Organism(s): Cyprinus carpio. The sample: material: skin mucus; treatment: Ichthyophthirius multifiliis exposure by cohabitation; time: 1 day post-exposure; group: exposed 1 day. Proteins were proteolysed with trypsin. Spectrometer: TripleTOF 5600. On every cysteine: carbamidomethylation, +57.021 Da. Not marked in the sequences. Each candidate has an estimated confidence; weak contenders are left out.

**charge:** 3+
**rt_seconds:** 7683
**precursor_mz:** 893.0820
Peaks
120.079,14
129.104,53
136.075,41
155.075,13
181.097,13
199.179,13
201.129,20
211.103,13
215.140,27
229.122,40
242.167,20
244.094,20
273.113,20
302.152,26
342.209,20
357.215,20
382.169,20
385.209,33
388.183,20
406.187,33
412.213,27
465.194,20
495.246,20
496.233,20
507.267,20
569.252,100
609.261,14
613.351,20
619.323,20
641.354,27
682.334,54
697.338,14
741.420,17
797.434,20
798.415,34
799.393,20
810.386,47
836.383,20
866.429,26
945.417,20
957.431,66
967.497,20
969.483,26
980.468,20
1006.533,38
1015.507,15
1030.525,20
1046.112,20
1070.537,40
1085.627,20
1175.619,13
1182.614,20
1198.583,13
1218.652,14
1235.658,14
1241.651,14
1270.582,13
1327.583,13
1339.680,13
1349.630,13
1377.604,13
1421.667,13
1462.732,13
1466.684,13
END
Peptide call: GVDLDQLLDMSYEQLM[Oxidation]QLYCAR
Assignment confidence: 90%
Chemical formula: C114H181N29O39S3; Calculated mass: 2676.2234 Da; Precursor error: +0.3 ppm; Bonds covered: 8 of 21; Observed mass: 2676.224 Da; Order not fixed by the main ion series: G1-L4, D5-D9, M10-E13, Q14-L15, C20-R22
Fragment annotation:
- 129.10: a2
- 136.08: immonium Y
- 357.22: a4
- 385.21: b4
- 406.19: y3
- 569.25: y4
- 682.33: y5
- 810.39: y6
- 957.43: y7
- 969.48: b9
- 1198.58: y9